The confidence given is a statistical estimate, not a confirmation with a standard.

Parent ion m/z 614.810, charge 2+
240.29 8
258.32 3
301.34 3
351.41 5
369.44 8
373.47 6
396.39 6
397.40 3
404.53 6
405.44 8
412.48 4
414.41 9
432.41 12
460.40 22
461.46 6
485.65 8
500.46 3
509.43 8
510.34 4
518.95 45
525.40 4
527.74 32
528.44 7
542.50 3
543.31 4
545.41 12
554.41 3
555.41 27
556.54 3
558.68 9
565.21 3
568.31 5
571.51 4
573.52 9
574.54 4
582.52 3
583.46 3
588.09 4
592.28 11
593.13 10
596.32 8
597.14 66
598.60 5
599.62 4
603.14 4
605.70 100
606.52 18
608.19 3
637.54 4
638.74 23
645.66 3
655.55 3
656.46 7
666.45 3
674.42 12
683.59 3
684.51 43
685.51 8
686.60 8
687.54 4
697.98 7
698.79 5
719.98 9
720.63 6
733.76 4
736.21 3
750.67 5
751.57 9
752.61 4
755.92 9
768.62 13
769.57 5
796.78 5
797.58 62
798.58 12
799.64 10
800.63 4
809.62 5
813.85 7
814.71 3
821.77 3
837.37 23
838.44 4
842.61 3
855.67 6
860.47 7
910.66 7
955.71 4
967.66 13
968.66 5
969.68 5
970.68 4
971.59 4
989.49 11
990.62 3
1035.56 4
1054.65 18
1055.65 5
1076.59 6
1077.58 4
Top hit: SSSGLLEWESK(+6)
Confidence: 0.99
Modified residues: a heavy SILAC label on K11 | Molecular formula: C47[13C]6H83N13O20 | Theoretical neutral mass: 1227.6079 Da | Explained intensity: 48% | Protein match: Heterogeneous nuclear ribonucleoprotein L (HNRNPL, P14866) | Protein's organism: Homo sapiens | Stretches of unproven order: none
Fragment annotation:
ion	m/z
y2	240.29
y3	369.44
b5	432.41
y9-H2O^2	518.95
y9^2	527.74
b6	545.41
y4	555.41
y4 iso1	556.54
precursor-H2O^2	605.70
b7-H2O	656.46
y5-H2O	666.45
b7	674.42
y5	684.51
y5 iso1	685.51
y6	797.58
y6 iso1	798.58
b8	860.47
y7	910.66
y8	967.66
y8 iso1	968.66
b9	989.49
b9 iso1	990.62
y9	1054.65
y9 iso1	1055.65
b10	1076.59
b10 iso1	1077.58

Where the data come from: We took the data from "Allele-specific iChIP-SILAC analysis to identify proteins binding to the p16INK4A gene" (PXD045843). The sample under study is from Homo sapiens. Conditions of this sample: strain: HCT116; material: cells; treatment: anti-FLAG immunoprecipitation (iChIP of p16INK4A locus). Digestion was done with trypsin. The spectra come from LTQ Orbitrap Velos, and fragmentation was by CID. MS2 resolution: low (0.5 m/z tolerance).